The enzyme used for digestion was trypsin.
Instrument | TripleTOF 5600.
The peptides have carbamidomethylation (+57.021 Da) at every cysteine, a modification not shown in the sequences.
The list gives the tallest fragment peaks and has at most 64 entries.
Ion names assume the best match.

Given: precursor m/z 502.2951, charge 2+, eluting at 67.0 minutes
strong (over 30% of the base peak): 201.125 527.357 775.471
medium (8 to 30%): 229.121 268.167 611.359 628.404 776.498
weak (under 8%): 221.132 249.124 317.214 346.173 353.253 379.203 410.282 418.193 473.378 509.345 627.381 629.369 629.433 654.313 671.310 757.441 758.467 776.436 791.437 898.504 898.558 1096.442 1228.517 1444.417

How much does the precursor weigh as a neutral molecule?
Taking the proton mass 1.00728 off the m/z and then multiplying by 2 gives 1002.576 Da.

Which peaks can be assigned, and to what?
y3 +GLK at 317.21 | y5 +PI at 527.36 | y6 +T at 628.40 | y7 +F at 775.47 | b2 +DL at 229.12 | a2 at 201.13 | int FT at 249.12 | int PIG at 268.17

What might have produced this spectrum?
DLFTPIGLK
Estimated probability: 99%